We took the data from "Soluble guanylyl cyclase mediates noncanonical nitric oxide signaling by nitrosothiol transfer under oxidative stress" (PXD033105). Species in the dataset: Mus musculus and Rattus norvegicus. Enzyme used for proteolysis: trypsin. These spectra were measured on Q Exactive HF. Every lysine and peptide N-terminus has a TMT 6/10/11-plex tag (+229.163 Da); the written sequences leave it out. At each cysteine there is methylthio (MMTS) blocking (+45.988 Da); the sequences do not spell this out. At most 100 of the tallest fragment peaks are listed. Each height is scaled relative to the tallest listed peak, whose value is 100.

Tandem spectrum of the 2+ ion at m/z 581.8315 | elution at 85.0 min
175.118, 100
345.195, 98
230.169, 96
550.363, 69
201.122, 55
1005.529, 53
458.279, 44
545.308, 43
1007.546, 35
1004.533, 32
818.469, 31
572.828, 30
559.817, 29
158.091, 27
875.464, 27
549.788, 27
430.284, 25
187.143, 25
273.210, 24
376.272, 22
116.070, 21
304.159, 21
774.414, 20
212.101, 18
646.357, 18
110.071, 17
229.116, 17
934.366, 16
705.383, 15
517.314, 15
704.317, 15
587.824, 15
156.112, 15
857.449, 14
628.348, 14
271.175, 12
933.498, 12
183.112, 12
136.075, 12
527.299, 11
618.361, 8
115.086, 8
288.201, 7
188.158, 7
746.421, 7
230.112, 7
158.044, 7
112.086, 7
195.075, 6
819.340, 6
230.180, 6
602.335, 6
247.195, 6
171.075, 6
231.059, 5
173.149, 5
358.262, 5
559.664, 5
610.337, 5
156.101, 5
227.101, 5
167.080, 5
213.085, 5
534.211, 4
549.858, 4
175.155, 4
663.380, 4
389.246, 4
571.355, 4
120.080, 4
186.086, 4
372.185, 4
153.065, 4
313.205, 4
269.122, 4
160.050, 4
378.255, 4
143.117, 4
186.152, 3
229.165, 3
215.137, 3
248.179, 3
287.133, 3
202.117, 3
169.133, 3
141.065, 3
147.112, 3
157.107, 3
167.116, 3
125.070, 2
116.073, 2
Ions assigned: 175.118 y1 +R | 288.201 y2 +I | 389.246 y3 +T | 705.383 y6 +STQ | 818.469 y7 +L | 345.195 b1 +D | 458.279 b2 +L | 545.308 b3 +S | 646.357 b4 +T | 774.414 b5 +Q | 875.464 b6 +T | 157.107 y1-18 | 158.091 y1-17 | 271.175 y2-17 | 527.299 b3-18 | 628.348 b4-18 | 857.449 b6-18 | 430.284 a2 | 618.361 a4 | 746.421 a5 | 572.828 precursor-18^2 | 112.086 R-17 immonium | 230.169 cleaved tag
Interpretation: DLSTQTIR
Reliability: near certain
Modified residues: only the fixed ones; Elemental formula: C46[13C]4H88N13[15N]O17; Mass error: -6.2 ppm; Intensity explained: 46%; Residues the ladder does not order: none